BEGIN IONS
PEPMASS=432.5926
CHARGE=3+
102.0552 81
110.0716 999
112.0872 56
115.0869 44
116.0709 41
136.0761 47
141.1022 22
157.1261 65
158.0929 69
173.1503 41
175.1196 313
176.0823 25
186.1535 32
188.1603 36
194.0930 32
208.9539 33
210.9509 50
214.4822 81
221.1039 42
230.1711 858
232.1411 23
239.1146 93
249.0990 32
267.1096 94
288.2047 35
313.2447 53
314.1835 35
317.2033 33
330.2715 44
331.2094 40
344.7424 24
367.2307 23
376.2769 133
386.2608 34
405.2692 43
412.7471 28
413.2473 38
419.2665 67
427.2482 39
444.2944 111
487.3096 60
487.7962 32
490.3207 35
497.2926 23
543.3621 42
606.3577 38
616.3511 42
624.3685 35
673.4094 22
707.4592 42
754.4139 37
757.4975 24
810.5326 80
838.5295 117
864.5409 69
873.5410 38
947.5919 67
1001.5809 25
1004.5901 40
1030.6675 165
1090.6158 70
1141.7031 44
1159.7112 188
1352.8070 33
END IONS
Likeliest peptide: HEK(+229.16)EVLGVR (prob. 99%)
Calculated monoisotopic mass: 1294.7560 Da
Intensity explained: 55%
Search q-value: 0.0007
Source protein: GRIP1-associated protein 1 (GRIPAP1, Q4V328)
Residues: 458-466
Residues whose order the peaks leave open: H1-E2, G7-V8
Assigned peaks:
* 175.1196 = y(1)
* 331.2094 = y(3)
* 444.2944 = y(4)
* 543.3621 = y(5)
* 267.1096 = b(2)
* 624.3685 = b(3)
* 158.0929 = y(1)-NH3
* 314.1835 = y(3)-NH3
* 249.0990 = b(2)-H2O
* 606.3577 = b(3)-H2O
* 239.1146 = a(2)
* 616.3511 = int EK(+229.16)E
* 102.0552 = imm(E)
* 110.0716 = imm(H)
* 112.0872 = imm(R-NH3)
* 230.1711 = tag ion

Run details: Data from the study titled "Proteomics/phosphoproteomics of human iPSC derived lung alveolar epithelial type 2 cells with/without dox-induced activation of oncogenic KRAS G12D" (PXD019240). The material is from Homo sapiens. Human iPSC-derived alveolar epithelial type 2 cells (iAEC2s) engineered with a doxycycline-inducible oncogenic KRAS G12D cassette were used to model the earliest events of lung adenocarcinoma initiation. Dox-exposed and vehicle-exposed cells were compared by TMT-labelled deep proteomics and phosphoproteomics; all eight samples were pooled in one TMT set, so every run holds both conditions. Sample details: strain: iPSC line with NKX2-1 GFP and SFTPC tdTomato reporters; material: iPSC-derived alveolar epithelial type 2 cells; genotype: doxycycline-inducible KRAS G12D in AAVS1; extract: whole proteome; tmt mix: doxycycline vs vehicle. Protease: trypsin. Note that the instrument was Q Exactive HF-X. Multiply charged fragments may be listed at their singly charged m/z, since the data were charge-deconvoluted.